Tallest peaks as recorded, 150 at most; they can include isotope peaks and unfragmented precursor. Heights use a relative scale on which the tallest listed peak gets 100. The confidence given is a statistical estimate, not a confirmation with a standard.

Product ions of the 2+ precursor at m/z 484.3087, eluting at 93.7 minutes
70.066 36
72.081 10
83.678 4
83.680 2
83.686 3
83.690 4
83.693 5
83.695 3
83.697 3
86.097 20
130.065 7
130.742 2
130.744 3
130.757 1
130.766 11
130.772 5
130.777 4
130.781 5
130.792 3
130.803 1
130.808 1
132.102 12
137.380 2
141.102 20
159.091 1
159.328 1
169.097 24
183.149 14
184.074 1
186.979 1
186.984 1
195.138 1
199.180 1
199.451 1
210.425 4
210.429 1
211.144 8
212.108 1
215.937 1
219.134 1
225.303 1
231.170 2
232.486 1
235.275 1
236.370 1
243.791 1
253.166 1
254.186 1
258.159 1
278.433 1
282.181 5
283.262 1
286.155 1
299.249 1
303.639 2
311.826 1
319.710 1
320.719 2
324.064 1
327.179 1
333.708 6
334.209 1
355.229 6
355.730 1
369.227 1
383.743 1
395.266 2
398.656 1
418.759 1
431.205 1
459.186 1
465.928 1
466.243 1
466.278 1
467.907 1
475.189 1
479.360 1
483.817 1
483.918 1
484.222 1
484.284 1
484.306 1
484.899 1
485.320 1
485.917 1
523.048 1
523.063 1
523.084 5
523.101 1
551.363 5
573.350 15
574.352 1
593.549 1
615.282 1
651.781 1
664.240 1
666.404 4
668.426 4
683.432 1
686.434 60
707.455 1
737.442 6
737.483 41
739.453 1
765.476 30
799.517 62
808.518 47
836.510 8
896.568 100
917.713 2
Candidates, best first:
- APLLRWVL, probability 99%
Chemical formula: C48H78N12O9 | Explained intensity: 75% | Observed mass: 966.603 Da
Annotated peaks: 896.568 y7, 799.517 y6, 686.434 y5, 808.518 a7, 70.066 P immonium, 765.476 internal PLLRWV, 169.097 b2, 86.097 L/I immonium, 141.102 a2, 573.350 y4, 183.149 internal PL-CO, 132.102 y1, 72.081 V immonium, 211.144 internal PL, 836.510 b7, 737.442 b6, 551.363 b5, 282.181 b3, 666.404 internal PLLRW, 231.170 y2, 395.266 b4, 484.306 precursor(2+), 574.352 y4 iso1, 159.091 W immonium, 369.227 b6(2+), 254.186 a3, 418.759 b7(2+), 286.155 internal WV, 258.159 internal WV-CO

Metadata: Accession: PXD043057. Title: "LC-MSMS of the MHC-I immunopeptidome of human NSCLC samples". The sample was taken from Homo sapiens. Sample details: material: lung tumor tissue; clinical group: non-small cell lung carcinoma; extract: MHC class I immunoprecipitation (W6/32), eluted peptides. Enzyme: none (no digestion step). Instrument of acquisition: orbitrap.